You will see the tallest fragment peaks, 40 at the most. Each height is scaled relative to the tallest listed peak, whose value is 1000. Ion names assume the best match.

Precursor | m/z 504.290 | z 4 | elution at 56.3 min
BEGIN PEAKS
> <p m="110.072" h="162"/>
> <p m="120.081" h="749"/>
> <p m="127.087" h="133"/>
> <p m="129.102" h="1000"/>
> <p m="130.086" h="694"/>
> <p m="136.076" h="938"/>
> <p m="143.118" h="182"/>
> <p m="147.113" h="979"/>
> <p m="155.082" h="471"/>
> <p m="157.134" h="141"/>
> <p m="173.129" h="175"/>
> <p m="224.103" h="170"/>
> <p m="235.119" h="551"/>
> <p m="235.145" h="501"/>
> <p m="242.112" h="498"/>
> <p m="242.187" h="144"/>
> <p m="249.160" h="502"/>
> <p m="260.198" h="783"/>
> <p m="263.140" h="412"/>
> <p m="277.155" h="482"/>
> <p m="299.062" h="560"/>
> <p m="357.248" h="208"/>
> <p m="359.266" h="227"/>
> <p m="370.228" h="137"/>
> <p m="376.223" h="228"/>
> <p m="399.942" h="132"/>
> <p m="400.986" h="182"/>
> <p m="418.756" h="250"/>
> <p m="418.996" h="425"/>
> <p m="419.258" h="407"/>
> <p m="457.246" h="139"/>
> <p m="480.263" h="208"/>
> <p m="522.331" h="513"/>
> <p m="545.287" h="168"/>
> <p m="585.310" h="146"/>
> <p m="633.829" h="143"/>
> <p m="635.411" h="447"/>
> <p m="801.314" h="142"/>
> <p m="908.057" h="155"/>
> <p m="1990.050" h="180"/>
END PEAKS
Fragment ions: 129.102 [y1-H2O+], 147.113 [y1+], 136.076 [imm Y], 260.198 [y2+], 120.081 [imm F], 130.086 [y1-NH3+], 235.119 [internal PH], 522.331 [y4+], 249.160 [internal IY-CO], 235.145 [internal YV-CO], 242.112 [b3+], 277.155 [internal IY], 155.082 [b2+], 635.411 [y5+], 263.140 [internal YV], 376.223 [internal IYV], 359.266 [y3+], 224.103 [b3-H2O+], 110.072 [imm H], 242.187 [y2-H2O+], 633.829 [b12++], 127.087 [a2+]
Call: PGSITPHTKFEAIIYVLK, fairly high, 90%
Share of listed intensity explained: 73%
Bond coverage: 8 of 17
Precursor neutral mass: 2013.131 Da
Order not fixed by the main ion series: P1-G2, I4-A12

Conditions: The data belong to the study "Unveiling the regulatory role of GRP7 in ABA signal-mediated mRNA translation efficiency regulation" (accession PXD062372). The origin of the sample is Arabidopsis thaliana. Sample details: material: seedlings, 3 days old; strain: Col-0; genotype: pACTIN2::FLAG-eL18y transgenic; extract: anti-FLAG immunoprecipitate; method: in-gel digest, nanoLC-MS/MS Q Exactive. Digestion enzyme: trypsin. These are HCD spectra.